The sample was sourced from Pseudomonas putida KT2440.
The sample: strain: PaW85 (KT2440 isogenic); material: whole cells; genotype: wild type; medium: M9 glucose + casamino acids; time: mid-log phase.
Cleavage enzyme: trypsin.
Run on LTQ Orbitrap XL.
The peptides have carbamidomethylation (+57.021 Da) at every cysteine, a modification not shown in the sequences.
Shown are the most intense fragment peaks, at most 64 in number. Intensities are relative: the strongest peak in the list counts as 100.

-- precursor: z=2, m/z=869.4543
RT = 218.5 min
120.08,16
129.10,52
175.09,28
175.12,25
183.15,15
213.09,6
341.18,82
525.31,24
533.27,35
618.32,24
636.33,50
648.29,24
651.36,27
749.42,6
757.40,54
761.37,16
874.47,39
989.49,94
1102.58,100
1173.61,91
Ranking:
1. [Gln->pyro-Glu]-QLPDKAIDLIDEAASR (99%)
Modifications: cyclisation to pyroglutamate on the N-terminus | Precursor mass error: -0.2 ppm | Intensity explained: 86% | Bonds covered: 10 of 15 | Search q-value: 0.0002 | Precursor neutral mass: 1736.894 Da | Order not shown by the fragments: Q1-L2, P3-D4, E12-S15
Peaks accounted for:
  1102.58 y10
  989.49 y9
  1173.61 y11
  341.18 PDK internal
  757.40 y14^2
  636.33 b6
  874.47 y8
  533.27 y5
  651.36 y12^2
  175.12 y1
  648.29 y6
  525.31 PDKAI internal
  618.32 b6-18
  761.37 y7
  213.09 PD internal
  749.42 b7